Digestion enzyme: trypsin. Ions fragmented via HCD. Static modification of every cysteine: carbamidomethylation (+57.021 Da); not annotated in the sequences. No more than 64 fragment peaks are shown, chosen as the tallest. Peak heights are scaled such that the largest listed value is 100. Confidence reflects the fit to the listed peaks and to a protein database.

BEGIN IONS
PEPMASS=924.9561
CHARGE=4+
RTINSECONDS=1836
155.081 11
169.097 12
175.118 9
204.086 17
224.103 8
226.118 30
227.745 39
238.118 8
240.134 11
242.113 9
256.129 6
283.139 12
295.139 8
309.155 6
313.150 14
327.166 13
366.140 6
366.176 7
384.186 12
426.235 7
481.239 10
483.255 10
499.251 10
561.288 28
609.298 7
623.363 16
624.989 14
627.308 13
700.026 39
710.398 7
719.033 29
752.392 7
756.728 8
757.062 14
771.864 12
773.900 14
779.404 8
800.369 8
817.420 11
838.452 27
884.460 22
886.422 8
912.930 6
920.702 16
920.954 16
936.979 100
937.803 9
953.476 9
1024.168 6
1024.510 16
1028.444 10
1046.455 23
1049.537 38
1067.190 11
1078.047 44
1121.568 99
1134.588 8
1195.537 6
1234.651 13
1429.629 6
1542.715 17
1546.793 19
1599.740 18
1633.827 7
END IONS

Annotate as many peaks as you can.
  175.118 y1
  623.363 y5
  710.398 y6
  838.452 y7
  953.476 y8
  1024.510 y9
  1121.568 y10
  561.288 y10++
  1234.651 y11
  1546.793 y14
  773.900 y14++
  1633.827 y15
  817.420 y15++
  936.979 y18++
  624.989 y18+++
  1049.537 y20++
  700.026 y20+++
  1078.047 y21++
  719.033 y21+++
  1134.588 y22++
  756.728 y22+++
  884.460 y26+++
  937.803 y27+++
  1024.168 y30+++
  242.113 b3
  499.251 b6
  627.308 b7
  886.422 b10
  1046.455 b11
  1429.629 b15
  1542.715 b16
  1599.740 b17
  224.103 b3-H2O
  481.239 b6-H2O
  609.298 b7-H2O
  1028.444 b11-H2O
  920.702 p-NH3++++
  155.081 int. PG
  169.097 int. PA
  226.118 int. PQ
  238.118 int. PGT-H2O
  240.134 int. PAA
  256.129 int. PGT
  283.139 int. GPQ
  295.139 int. PSQ-H2O
  313.150 int. PSQ
  327.166 int. PAAS
  384.186 int. PGTQ
  426.235 int. PSQL
  483.255 int. PGSIQ
  757.062 y22+++ M+1
  920.954 p-NH3++++ M+1

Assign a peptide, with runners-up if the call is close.
#1 GSPGSIQGTTCPGTQLGPQPAASPSQLPADQSPHTLR	99%

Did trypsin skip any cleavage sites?
Count: 0.

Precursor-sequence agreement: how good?
By calculation the m/z is 924.9563, which means an error of -0.2 ppm.

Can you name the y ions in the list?
y1, y5, y6, y7, y8, y9, y10, y11, y14, y15, y18, y20, y21, y22, y26, y27 and y30.

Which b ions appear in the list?
b3, b6, b7, b10, b11, b15, b16 and b17.